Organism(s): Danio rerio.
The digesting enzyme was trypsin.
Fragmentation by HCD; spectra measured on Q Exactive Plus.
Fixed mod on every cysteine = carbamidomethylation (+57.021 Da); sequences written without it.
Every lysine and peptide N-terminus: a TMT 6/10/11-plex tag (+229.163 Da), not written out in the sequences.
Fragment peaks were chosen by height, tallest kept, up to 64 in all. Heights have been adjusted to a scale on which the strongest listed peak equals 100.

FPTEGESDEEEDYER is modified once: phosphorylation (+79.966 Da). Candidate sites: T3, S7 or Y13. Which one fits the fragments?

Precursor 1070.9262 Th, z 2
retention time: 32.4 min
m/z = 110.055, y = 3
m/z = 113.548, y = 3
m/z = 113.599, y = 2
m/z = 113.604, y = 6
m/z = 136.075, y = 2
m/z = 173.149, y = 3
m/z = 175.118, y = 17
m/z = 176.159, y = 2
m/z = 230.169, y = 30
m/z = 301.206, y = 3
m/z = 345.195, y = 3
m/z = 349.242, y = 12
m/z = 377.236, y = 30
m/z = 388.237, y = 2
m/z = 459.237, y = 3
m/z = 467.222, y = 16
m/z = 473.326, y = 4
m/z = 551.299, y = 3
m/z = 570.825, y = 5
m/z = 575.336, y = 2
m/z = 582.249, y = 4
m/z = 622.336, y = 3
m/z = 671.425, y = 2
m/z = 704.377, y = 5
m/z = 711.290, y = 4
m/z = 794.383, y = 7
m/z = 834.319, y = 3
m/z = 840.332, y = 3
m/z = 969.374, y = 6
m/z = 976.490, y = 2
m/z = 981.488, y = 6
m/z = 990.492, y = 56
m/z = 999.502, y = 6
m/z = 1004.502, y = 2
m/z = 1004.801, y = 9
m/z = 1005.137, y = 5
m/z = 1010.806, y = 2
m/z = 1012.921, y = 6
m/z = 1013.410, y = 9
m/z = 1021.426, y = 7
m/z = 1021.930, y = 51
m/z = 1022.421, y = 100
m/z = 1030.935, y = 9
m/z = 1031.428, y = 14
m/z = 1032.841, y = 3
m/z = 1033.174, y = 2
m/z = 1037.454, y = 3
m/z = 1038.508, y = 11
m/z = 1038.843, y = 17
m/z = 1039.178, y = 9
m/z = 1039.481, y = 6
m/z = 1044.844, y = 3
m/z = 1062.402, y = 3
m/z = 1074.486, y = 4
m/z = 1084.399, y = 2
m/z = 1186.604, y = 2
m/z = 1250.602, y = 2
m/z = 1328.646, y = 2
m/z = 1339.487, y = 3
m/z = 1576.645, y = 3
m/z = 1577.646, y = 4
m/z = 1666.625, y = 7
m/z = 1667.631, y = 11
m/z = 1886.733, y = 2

Site: S7. Peptide: FPTEGES(ph)DEEEDYER. What is seen for b3 at 575.336 and b4 at 704.377 fits S7 and does not fit T3. The fragment evidence, y3 at 467.222, y4 at 582.249 and y7 at 969.374, agrees with S7 but not with Y13.

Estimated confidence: 99%
Peaks accounted for:
136.075 → Imm-Y
175.118 → y1
230.169 → intact tag
349.242 → a1
377.236 → b1
467.222 → y3
575.336 → b3
582.249 → y4
704.377 → b4
711.290 → y5
840.332 → y6
969.374 → y7
1021.930 → parent-H3PO4++
1062.402 → parent-NH3++
1074.486 → b8-H3PO4
1084.399 → y8
1339.487 → y11-H3PO4
1576.645 → b12-H3PO4
1577.646 → b12-H3PO4 13C
1666.625 → y14-H3PO4
1667.631 → y14-H3PO4 13C